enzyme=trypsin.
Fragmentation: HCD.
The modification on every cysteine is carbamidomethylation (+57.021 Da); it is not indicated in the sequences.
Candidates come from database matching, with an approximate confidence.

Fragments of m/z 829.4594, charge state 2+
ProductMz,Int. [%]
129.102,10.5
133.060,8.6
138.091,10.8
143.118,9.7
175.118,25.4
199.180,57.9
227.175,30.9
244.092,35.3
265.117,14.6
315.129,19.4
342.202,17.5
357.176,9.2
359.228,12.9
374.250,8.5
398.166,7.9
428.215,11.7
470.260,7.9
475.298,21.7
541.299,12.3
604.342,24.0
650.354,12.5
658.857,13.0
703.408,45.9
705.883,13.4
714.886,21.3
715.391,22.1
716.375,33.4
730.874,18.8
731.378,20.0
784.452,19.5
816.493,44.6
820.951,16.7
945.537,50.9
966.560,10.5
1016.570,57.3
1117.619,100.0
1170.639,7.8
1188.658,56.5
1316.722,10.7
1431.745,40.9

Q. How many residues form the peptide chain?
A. 15 residues long.

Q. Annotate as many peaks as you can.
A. 175.118 [y1], 374.250 [y3], 475.298 [y4], 604.342 [y5], 703.408 [y6], 816.493 [y7], 945.537 [y8], 1016.570 [y9], 1117.619 [y10], 1188.658 [y11], 1316.722 [y12], 658.857 [y12++], 1431.745 [y13], 716.375 [y13++], 227.175 [b2], 342.202 [b3], 470.260 [b4], 541.299 [b5], 1170.639 [y11-H2O], 650.354 [y12-NH3++], 199.180 [a2], 820.951 [prec-NH3++], 244.092 [DQ internal], 315.129 [DQA internal], 357.176 [IDQ internal], 428.215 [IDQA internal]

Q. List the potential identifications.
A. LIDQATAEIVETAKR
Posterior probability: 0.99

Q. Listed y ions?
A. y1, y3, y4, y5, y6, y7, y8, y9, y10, y11, y12 and y13.

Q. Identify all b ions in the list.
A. b2, b3, b4 and b5.